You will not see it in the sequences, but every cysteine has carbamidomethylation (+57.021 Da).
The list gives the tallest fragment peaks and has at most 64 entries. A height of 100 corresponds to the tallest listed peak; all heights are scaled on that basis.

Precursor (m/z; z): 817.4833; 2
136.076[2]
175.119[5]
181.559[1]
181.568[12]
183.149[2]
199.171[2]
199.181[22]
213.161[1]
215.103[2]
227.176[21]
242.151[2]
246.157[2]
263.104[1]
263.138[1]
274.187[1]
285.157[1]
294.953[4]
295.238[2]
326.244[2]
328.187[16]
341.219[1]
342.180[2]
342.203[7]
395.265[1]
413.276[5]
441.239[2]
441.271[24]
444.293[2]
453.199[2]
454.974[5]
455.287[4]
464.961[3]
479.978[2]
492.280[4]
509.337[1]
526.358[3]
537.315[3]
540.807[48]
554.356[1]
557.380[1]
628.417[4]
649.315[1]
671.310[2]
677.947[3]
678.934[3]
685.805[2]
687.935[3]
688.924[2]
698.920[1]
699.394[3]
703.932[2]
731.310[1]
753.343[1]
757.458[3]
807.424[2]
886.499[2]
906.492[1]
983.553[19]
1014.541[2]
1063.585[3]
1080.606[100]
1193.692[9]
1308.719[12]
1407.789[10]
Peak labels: 175.12 -> y1 | 274.19 -> y2 | 444.29 -> y3 | 557.38 -> y4 | 628.42 -> y5 | 757.46 -> y6 | 886.50 -> y7 | 983.55 -> y8 | 492.28 -> y8++ | 1080.61 -> y9 | 540.81 -> y9++ | 1193.69 -> y10 | 1308.72 -> y11 | 1407.79 -> y12 | 227.18 -> b2 | 326.24 -> b3 | 441.27 -> b4 | 554.36 -> b5 | 1063.59 -> y9-NH3 | 199.18 -> a2 | 413.28 -> a4 | 526.36 -> a5 | 213.16 -> int IV | 215.10 -> int VD | 328.19 -> int IVD | 453.20 -> int PPEE
Best match: IIVDLPPEEALK[Acetyl]VR
Reliability: 99%
Error: +4.3 ppm
Backbone bonds with an ion: 12 of 13
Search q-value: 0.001
Protein match: Tryptophan synthase (TRP5, P00931)
Taxon: Saccharomyces cerevisiae
Precursor neutral mass: 1632.952 Da

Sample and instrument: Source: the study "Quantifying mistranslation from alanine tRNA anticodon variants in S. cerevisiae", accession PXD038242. The specimen is from Saccharomyces cerevisiae. Experimental condition: material: cells; medium: medium lacking leucine and uracil. Proteins were subjected to digestion with trypsin. The peptide ions were fragmented by HCD; the mass spectrometer was Orbitrap Eclipse.